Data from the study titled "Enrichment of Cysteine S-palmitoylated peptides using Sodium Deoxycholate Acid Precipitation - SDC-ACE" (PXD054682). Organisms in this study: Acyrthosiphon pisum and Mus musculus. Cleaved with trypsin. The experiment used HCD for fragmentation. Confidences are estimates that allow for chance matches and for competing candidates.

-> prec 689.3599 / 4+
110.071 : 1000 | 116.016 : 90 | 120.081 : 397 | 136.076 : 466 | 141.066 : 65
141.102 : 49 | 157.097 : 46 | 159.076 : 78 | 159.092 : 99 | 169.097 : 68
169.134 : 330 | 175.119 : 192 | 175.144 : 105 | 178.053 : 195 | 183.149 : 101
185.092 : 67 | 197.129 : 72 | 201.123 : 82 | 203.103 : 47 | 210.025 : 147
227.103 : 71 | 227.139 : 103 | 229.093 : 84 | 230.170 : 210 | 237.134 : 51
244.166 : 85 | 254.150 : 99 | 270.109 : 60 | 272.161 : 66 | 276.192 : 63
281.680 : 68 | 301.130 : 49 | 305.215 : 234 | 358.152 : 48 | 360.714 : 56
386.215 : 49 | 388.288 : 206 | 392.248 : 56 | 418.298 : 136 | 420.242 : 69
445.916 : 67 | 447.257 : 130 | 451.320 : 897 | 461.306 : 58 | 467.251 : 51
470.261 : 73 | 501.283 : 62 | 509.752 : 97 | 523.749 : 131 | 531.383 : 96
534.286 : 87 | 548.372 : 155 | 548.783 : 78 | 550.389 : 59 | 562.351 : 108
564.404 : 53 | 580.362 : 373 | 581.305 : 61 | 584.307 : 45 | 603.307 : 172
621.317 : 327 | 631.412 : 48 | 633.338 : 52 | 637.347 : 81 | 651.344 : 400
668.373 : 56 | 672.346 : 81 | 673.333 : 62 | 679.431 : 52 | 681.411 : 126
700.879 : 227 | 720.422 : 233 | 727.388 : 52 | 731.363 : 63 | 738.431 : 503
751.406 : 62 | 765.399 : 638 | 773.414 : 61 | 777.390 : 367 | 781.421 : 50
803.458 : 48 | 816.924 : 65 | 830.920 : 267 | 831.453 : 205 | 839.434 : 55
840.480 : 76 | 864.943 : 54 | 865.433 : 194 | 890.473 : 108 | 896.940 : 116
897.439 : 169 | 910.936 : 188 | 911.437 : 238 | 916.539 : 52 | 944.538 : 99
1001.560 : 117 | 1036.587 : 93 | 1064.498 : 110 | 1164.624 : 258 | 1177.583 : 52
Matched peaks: {"110.071": "imm H", "136.076": "imm Y", "141.066": "int GT-H2O", "157.097": "int VG", "159.076": "int GT", "169.134": "int PV-CO", "185.092": "int SP", "197.129": "int PV", "237.134": "int HV", "254.150": "int PVG", "281.680": "y(2)-H2O^2", "301.130": "int YH", "305.215": "whole tag", "358.152": "int GYH", "360.714": "y(4)-H2O^2", "392.248": "a(1)", "420.242": "b(1)", "447.257": "int IIGY", "451.320": "y(1)", "534.286": "b(3)", "562.351": "y(2)-H2O", "580.362": "y(2)", "603.307": "b(4)-H2O", "621.317": "b(4)", "651.344": "b(10)^2", "681.411": "y(3)", "700.879": "b(11)^2", "720.422": "y(4)-H2O", "738.431": "y(4)", "765.399": "b(12)^2", "803.458": "a(6)", "830.920": "b(13)^2", "831.453": "b(6)", "896.940": "y(13)-H2O^2", "897.439": "y(13)-H2O^2 13C", "910.936": "b(14)^2", "911.437": "b(14)^2 13C", "916.539": "y(6)-H2O", "944.538": "b(7)", "1001.560": "b(8)", "1164.624": "b(9)"}
Ranked matches: {"(+304.21)-N(+0.98)GGSPIIGYHVEMC(+57.02)PVGTEK(+304.21)": "secure, 99%"}
Modifications: a TMTpro tag on the N-terminus, deamidation on N1, carbamidomethylation on C14 and a TMTpro tag on K20
Elemental formula: C108[13C]14H194N26[15N]4O37S2
Error: +3.3 ppm
Bond coverage: 16 of 19
Precursor neutral mass: 2753.410 Da